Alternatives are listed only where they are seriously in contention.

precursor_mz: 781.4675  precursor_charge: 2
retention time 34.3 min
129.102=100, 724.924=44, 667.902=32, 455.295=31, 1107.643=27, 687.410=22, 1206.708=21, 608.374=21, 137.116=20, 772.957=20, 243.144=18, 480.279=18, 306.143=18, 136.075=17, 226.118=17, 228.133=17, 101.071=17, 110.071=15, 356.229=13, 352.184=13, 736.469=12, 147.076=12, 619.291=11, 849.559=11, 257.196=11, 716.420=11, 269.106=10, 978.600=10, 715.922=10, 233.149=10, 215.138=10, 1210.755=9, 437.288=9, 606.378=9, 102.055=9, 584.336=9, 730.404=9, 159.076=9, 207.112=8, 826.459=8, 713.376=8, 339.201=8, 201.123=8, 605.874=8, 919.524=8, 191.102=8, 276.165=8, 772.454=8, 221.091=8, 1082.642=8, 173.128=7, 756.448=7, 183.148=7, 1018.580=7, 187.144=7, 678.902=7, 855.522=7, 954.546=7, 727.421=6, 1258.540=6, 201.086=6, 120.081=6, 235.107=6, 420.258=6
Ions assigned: y12(2+) at 724.924 | y11(2+) at 667.902 | b4 at 455.295 | y9 at 1107.643 | b11(2+) at 687.410 | y10 at 1206.708 | y5 at 608.374 | precursor-17(2+) at 772.957 | internal NK at 243.144 | y4 at 480.279 | Y immonium at 136.075 | b2 at 228.133 | b3 at 356.229 | y3 at 352.184 | y6 at 736.469 | y7 at 849.559 | internal KK at 257.196 | y12-17(2+) at 716.420 | y8 at 978.600 | b12(2+) at 715.922 | b10 at 1210.755 | b4-18 at 437.288 | b10(2+) iso1 at 606.378 | E immonium at 102.055 | b5 at 584.336 | b7 at 826.459 | b6 at 713.376 | b3-17 at 339.201 | b10(2+) at 605.874 | precursor-18(2+) at 772.454 | internal YG at 221.091 | b9 at 1082.642 | b11-17(2+) at 678.902 | b8 at 954.546 | internal KKY at 420.258
Possible sequences:
* INKVEELKKKYGI: 99%
Modifications: none; Molecular formula: C72H124N18O20; Calculated monoisotopic mass: 1560.9239 Da; Matched intensity: 57%; From protein: Acyl-CoA-binding protein (DBI, P07108); Protein's organism: Homo sapiens

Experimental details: Taxon: Homo sapiens. The sample: material: cell lysate; method: SILAC, Q Exactive; silac pair: MCF-10A vs MCF-7. Fragmentation by HCD.